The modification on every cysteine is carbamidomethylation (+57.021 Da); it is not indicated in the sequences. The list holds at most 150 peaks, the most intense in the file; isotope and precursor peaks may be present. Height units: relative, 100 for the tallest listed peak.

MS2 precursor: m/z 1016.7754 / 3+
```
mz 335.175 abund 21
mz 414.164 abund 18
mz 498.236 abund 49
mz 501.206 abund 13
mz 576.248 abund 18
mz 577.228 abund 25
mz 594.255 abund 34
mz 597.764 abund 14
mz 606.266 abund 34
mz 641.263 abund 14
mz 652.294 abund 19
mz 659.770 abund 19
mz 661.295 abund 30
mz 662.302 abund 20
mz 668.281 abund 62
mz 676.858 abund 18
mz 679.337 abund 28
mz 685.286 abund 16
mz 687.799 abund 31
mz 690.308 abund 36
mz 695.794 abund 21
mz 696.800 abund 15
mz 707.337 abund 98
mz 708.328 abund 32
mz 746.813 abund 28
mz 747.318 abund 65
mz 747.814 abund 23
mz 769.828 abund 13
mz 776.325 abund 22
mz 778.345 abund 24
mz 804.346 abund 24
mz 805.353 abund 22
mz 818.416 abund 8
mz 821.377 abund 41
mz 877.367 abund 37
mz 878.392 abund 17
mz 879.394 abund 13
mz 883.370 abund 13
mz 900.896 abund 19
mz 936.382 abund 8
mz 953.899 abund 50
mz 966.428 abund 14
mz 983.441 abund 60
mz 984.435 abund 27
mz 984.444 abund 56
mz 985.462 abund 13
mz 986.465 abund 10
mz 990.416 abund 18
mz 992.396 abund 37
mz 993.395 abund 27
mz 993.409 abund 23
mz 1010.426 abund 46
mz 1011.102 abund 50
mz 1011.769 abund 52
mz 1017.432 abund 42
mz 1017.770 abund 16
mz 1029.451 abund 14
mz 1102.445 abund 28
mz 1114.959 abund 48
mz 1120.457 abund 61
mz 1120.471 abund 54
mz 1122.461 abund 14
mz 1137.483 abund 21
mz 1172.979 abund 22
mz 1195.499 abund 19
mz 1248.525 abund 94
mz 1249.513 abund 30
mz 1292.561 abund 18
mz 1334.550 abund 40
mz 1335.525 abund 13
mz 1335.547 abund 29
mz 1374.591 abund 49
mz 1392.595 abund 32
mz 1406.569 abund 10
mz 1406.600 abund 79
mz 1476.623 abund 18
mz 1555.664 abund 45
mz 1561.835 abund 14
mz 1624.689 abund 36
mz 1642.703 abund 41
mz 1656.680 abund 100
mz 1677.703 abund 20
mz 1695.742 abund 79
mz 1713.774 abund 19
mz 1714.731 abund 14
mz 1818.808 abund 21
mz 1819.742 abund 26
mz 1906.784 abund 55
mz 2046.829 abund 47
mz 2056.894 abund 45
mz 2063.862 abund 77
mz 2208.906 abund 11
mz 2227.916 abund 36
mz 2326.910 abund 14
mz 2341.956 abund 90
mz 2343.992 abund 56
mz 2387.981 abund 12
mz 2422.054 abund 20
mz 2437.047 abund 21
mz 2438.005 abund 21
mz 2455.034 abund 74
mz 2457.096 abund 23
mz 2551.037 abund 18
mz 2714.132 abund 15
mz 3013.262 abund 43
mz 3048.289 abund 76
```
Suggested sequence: YSNTGAINYGTSYYSASQQDTDYYGMK
Conf.: almost certain, 99%
Competing matches: none
Formula: C133H186N32O49S
Matched intensity: 60%
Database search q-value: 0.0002
Precursor neutral mass: 3047.304 Da
Order not shown by the fragments: Y1-A6, Y9-T11, G25-K27
Explained peaks: 335.175 y3, 414.164 SYY internal, 498.236 y4, 576.248 b6-H2O, 577.228 b6-NH3, 594.255 b6, 659.770 y11-NH3++, 661.295 y5, 662.302 y5 13C, 668.281 y11++, 679.337 a7, 690.308 b7-NH3, 707.337 b7, 747.318 y13++, 747.814 y13++ 13C, 776.325 y6, 804.346 b8-NH3, 805.353 b8-NH3 13C, 821.377 b8, 877.367 y7, 953.899 y16++, 966.428 b9-H2O, 992.396 y8, 993.395 y8 13C, 1011.102 precursor-NH3+++, 1102.445 y9-H2O, 1120.457 y9, 1248.525 y10, 1335.525 y11, 1374.591 b13-H2O, 1392.595 b13, 1406.600 y12, 1476.623 y13-NH3, 1555.664 b14, 1624.689 b15-H2O, 1642.703 b15, 1656.680 y14, 1695.742 b16-H2O, 1819.742 y15, 1906.784 y16, 2046.829 y18-H2O, 2056.894 b19, 2227.916 y19, 2341.956 y20, 2387.981 b22, 2437.047 y21-H2O, 2438.005 y21-NH3, 2455.034 y21, 2551.037 b23, 2714.132 b24, 3048.289 precursor

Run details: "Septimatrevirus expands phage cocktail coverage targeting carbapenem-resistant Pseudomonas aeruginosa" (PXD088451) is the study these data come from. Digestion of the proteins employed trypsin. Spectra were acquired on timsTOF HT.